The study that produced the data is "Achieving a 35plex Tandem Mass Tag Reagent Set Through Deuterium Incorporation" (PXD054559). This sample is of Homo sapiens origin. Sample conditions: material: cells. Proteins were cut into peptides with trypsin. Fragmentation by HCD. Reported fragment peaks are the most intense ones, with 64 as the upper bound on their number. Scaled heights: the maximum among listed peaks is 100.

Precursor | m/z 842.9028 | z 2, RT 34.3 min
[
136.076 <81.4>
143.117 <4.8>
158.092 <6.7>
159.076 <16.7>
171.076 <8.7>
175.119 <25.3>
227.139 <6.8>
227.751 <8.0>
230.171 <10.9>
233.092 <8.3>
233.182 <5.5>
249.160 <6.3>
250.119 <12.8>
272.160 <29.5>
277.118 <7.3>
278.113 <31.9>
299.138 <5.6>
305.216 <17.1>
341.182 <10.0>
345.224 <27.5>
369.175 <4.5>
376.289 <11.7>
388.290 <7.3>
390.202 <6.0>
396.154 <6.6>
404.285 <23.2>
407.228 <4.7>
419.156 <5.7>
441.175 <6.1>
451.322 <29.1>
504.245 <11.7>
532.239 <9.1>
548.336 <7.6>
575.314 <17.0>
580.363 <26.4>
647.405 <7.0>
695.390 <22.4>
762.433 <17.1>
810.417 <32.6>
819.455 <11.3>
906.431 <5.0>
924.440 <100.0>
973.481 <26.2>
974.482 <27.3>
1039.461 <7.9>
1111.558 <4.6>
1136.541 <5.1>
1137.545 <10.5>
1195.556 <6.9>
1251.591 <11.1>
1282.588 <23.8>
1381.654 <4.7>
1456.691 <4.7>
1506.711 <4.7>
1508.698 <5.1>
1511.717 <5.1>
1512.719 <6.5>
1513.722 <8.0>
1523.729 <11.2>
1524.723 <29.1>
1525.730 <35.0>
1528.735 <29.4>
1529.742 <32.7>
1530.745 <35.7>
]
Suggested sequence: TGLYNYYDDEK(+304.21)
Probability: 99%
Chemical formula: C70[13C]7H110N14[15N]2O26
Cleavages seen: 8 of 10
Observed mass: 1683.791 Da
Residues whose order the peaks leave open: T1-G2, Y4-N5
Annotation: 136.076 -> immonium Y, 810.417 -> y_4, 272.160 -> b_3, 451.322 -> y_1, 974.482 -> y_5 iso1, 580.363 -> y_2, 973.481 -> y_5, 695.390 -> y_3, 305.216 -> cleaved tag, 159.076 -> b_2, 532.239 -> b_5-NH3, 441.175 -> internal YNY, 1136.541 -> y_6